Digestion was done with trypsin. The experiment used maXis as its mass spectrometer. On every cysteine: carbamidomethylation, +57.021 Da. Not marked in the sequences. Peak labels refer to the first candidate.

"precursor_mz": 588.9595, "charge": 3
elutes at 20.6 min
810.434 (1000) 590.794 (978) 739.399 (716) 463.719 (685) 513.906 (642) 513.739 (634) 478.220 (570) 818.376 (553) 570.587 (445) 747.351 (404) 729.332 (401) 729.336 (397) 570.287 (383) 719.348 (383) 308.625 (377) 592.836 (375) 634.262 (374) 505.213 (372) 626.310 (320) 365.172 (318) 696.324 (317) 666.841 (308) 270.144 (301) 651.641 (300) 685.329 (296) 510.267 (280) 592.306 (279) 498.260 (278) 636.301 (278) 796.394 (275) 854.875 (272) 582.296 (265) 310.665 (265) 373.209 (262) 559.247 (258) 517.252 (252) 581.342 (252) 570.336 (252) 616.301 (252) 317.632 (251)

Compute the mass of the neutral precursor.
That works out to 1763.857 Da: (m/z − 1.00728) × 3.

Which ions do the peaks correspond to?
b5-H2O^2 = 308.625; b5^2 = 317.632; b6-H2O^2 = 365.172; b8^2 = 478.220; y4 = 498.260; b9^2 = 513.739; b10^2 = 570.287; y5 = 626.310; b5 = 634.262; b13-H2O^2 = 719.348; b6-H2O = 729.332; y6 = 739.399; b6 = 747.351; y7 = 810.434; b7 = 818.376

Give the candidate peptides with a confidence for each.
- HEEHTIAHAIQTSYK (99%)

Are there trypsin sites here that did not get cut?
No.

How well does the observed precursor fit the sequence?
m/z calculated: 588.9603. Resulting error: -1.4 ppm.